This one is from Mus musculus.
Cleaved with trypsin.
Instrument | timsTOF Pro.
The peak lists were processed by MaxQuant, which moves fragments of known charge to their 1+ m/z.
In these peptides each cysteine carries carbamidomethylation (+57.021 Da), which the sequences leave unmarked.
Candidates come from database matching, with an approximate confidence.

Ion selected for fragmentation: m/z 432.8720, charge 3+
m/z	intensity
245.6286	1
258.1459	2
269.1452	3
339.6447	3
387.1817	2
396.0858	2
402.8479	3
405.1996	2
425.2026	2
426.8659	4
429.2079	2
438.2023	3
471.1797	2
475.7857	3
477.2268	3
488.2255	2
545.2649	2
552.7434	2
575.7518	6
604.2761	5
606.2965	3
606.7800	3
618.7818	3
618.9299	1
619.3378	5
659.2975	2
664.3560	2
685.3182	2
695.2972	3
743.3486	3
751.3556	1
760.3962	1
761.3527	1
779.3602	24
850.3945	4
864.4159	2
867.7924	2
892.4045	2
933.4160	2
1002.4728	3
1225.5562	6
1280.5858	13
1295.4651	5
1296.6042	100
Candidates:
1. AHHTACK[+86.0368]EEK | 90%
Mods: hydroxyisobutyrylation on K7; Chemical formula: C53H85N17O19S; Error: +1.0 ppm; Intensity explained: 71%; Bond coverage: 6 of 9; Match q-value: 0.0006; Source protein: Protein kinase C and casein kinase substrate in neurons protein 2 (Pacsin2, Q9WVE8); Species: Mus musculus; Precursor neutral mass: 1295.594 Da
Peak identities:
m/z 258.1459: y2-H2O
m/z 339.6447: b6++
m/z 387.1817: y3-H2O
m/z 405.1996: y3
m/z 426.8659: prec-H2O+++
m/z 429.2079: b4-H2O
m/z 438.2023: b7-NH3++
m/z 575.7518: b9++
m/z 604.2761: y9-H2O++
m/z 619.3378: y4
m/z 761.3527: y5-H2O
m/z 779.3602: y5
m/z 850.3945: y6
m/z 864.4159: a7
m/z 892.4045: b7
m/z 933.4160: y7-H2O
m/z 1225.5562: y9
m/z 1296.6042: prec